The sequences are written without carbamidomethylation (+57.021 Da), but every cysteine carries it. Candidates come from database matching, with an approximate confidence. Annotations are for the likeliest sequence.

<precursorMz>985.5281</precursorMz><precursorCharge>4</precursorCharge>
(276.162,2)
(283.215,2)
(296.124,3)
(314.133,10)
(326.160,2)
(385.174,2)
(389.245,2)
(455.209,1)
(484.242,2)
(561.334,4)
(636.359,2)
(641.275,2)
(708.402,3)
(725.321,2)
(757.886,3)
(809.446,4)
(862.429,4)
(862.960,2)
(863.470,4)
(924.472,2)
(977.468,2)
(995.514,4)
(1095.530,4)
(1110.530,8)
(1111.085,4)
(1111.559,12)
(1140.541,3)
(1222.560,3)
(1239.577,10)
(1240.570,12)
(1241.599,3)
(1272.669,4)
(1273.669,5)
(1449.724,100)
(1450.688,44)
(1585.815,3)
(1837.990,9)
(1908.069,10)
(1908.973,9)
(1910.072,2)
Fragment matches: 276.162 is y_2 +TR, 389.245 is y_3 +L, 561.334 is y_5 +TA, 708.402 is y_6 +F, 809.446 is y_7 +T, 924.472 is y_8 +D, 995.514 is y_9 +A, 1110.530 is y_10 +D, 1239.577 is y_11 +E, 1449.724 is y_13 +PL, 1272.669 is b_11, 1908.069 is b_18, 1111.085 is b_21^2 +PTD, 1222.560 is y_11-NH3, 296.124 is internal PTD-H2O, 314.133 is internal PTD, 455.209 is internal PLED, 641.275 is internal PLEDAD, 1240.570 is y_11+i, 1273.669 is b_11+i
Likeliest peptide: LPLPIEEELHTPGSPIIAPTDIGVPLEDADTFTALTR
Reliability: 0.90
Lower-ranked matches: none in contention
Molecular formula: C178H284N42O58; Calculated monoisotopic mass: 3938.0565 Da; Mass error: +6.8 ppm; Explained intensity: 63%; Organism: Sordaria macrospora; Observed mass: 3938.083 Da

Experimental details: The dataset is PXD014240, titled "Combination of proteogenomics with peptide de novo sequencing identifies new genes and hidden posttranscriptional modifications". Taxon: Sordaria macrospora. The sample: strain: R19027 (wild type); genotype: wild type; genome: PRJNA391581; material: mycelium; time: 7 days; medium: BMM liquid medium; method: trypsin digestion, pH 8. Cleaved with trypsin.